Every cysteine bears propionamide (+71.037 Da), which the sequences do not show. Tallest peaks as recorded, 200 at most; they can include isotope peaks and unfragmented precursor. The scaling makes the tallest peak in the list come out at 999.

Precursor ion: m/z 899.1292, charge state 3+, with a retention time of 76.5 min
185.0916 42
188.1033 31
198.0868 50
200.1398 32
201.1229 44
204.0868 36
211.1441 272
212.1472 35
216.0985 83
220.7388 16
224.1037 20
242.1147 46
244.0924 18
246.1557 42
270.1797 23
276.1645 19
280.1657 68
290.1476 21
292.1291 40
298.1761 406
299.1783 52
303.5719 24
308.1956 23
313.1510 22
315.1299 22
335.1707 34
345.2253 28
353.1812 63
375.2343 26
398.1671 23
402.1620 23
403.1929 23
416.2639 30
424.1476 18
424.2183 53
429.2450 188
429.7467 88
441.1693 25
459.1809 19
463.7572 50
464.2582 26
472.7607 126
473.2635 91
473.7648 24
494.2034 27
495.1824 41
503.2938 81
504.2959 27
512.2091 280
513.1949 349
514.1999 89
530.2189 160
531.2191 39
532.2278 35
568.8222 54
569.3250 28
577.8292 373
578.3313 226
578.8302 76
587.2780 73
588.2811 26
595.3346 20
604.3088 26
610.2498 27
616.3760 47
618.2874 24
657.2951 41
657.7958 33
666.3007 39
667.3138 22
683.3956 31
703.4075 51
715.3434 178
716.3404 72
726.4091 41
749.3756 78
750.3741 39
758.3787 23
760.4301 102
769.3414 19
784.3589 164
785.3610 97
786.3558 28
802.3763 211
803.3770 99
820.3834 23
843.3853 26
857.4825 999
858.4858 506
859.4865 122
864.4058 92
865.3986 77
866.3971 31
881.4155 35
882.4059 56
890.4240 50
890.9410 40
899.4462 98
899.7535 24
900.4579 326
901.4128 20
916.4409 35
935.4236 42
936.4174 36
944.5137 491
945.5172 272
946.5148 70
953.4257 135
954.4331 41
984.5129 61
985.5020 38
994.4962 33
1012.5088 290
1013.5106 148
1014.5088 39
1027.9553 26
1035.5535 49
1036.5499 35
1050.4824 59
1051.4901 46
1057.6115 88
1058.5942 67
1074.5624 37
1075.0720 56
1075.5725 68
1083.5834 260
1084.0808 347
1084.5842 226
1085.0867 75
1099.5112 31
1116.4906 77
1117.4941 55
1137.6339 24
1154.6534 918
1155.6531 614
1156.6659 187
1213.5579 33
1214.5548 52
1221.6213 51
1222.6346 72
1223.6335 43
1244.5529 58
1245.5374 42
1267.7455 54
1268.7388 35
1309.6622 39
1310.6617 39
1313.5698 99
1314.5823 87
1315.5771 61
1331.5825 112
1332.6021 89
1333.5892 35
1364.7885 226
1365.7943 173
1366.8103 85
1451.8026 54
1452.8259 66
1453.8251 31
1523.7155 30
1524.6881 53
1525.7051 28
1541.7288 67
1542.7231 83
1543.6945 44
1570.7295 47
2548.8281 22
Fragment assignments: 246.1557 [y2+ +AR], 345.2253 [y3+ +V], 416.2639 [y4+ +A], 503.2938 [y5+ +S], 616.3760 [y6+ +L], 703.4075 [y7+ +S], 760.4301 [y8+ +G], 857.4825 [y9+ +P], 429.2450 [y9++], 944.5137 [y10+ +S], 472.7607 [y10++], 1057.6115 [y11+ +L], 1154.6534 [y12+ +P], 577.8292 [y12++], 1267.7455 [y13+ +L], 1364.7885 [y14+ +P], 1451.8026 [y15+ +S], 726.4091 [y15++], 1083.5834 [y22++], 216.0985 [b2+ +NT], 402.1620 [b4+ +N(deam)A], 459.1809 [b5+ +G], 530.2189 [b6+ +A], 953.4257 [b11+], 1116.4906 [b12+ +Y], 1244.5529 [b13+ +Q], 1331.5825 [b14+ +S], 1541.7288 [b16+ +PL], 463.7572 [y10-H2O++], 1137.6339 [y12-NH3+], 568.8222 [y12-H2O++], 1074.5624 [y22-H2O++], 1075.0720 [y22-NH3++], 198.0868 [b2-H2O+], 441.1693 [b5-H2O+], 512.2091 [b6-H2O+], 513.1949 [b6-NH3+], 610.2498 [b7-NH3+], 935.4236 [b11-H2O+], 1313.5698 [b14-H2O+], 1523.7155 [b16-H2O+], 1524.6881 [b16-NH3+], 188.1033 [a2+], 185.0916 [internal SP], 201.1229 [internal LS], 211.1441 [internal PL], 224.1037 [internal SPG-H2O], 242.1147 [internal SPG], 244.0924 [internal N(deam)AG], 280.1657 [internal SPL-H2O], 292.1291 [internal YQ], 298.1761 [internal SPL], 308.1956 [internal PLP], 313.1510 [internal QSP], 315.1299 [internal N(deam)AGA], 353.1812 [internal PPGT], 424.2183 [internal PPGTA], 587.2780 [internal PPGTAY], 618.2874 [internal PGTAYQ], 212.1472 [internal PL isotope], 299.1783 [internal SPL isotope], 429.7467 [y9++ isotope], 464.2582 [y10-H2O++ isotope], 473.2635 [y10++ isotope], 473.7648 [y10++ 2nd isotope], 504.2959 [y5+ isotope], 514.1999 [b6-NH3+ isotope], 531.2191 [b6+ isotope], 569.3250 [y12-H2O++ isotope], 578.3313 [y12++ isotope], 578.8302 [y12++ 2nd isotope], 588.2811 [internal PPGTAY isotope], 858.4858 [y9+ isotope], 859.4865 [y9+ 2nd isotope], 945.5172 [y10+ isotope], 946.5148 [y10+ 2nd isotope], 954.4331 [b11+ isotope], 1075.5725 [y22-NH3++ isotope], 1084.0808 [y22++ isotope], 1084.5842 [y22++ 2nd isotope], 1085.0867 [y22++ 3rd isotope], 1117.4941 [b12+ isotope], 1155.6531 [y12+ isotope], 1156.6659 [y12+ 2nd isotope], 1268.7388 [y13+ isotope], 1314.5823 [b14-H2O+ isotope], 1315.5771 [b14-H2O+ 2nd isotope], 1365.7943 [y14+ isotope], 1542.7231 [b16+ isotope]
Peptide matches:
#1 NTN(deam)AGAPPGTAYQSPLPLSPGSLSAVAR	high
Modified residues: deamidation on N3; Monoisotopic mass: 2694.3613 Da; Mass error: +1.7 ppm; Backbone bonds with an ion: 20 of 27; Residues whose order the peaks leave open: N1-T2, N3-A4, P7-A11, A27-R28

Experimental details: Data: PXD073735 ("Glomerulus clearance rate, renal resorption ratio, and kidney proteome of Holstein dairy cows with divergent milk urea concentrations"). Organism of origin: Bos taurus. Sample conditions: strain: German Holstein; material: kidney cortex and medulla; medium: total mixed ration, 15% crude protein. For digestion, trypsin was used. MS instrument: Q Exactive HF.